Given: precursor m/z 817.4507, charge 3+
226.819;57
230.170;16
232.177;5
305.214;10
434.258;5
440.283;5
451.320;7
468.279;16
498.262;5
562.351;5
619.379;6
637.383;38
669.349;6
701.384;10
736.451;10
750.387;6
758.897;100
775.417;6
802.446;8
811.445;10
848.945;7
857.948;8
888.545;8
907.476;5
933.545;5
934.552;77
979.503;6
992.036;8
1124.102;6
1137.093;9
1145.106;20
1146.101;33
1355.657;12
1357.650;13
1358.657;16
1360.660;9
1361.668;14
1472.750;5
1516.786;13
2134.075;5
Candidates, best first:
1. (tmtpro)-YSNGK(tmtpro)NEDPTVGT(fo)K(tmtpro)	90%
Theoretical neutral mass: 2449.3271 Da; Bonds covered: 7 of 13; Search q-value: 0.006; Precursor neutral mass: 2449.330 Da; Residues the ladder does not order: S2-N3, G4-E7, P9-T10, G12-T13
Matched peaks:
| m/z | ion |
|---|---|
| 758.90 | b8 2+ |
| 934.55 | y6 |
| 637.38 | y3 |
| 468.28 | b1 |
| 1516.79 | b8 |
| 701.38 | b7 2+ |
| 305.21 | tag ion |
| 811.45 | precursor-H2O 3+ |
| 736.45 | y4 |
| 992.04 | y13 2+ |
| 857.95 | b10 2+ |
| 451.32 | y1 |
| 848.95 | b10-H2O 2+ |
| 619.38 | y3-H2O |
| 669.35 | b3 |
| 750.39 | b8-NH3 2+ |
| 907.48 | b11 2+ |
| 562.35 | y2-H2O |
| 440.28 | a1 |

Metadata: The proteins had been digested by trypsin. Measurements were performed with Orbitrap Fusion Lumos as the instrument.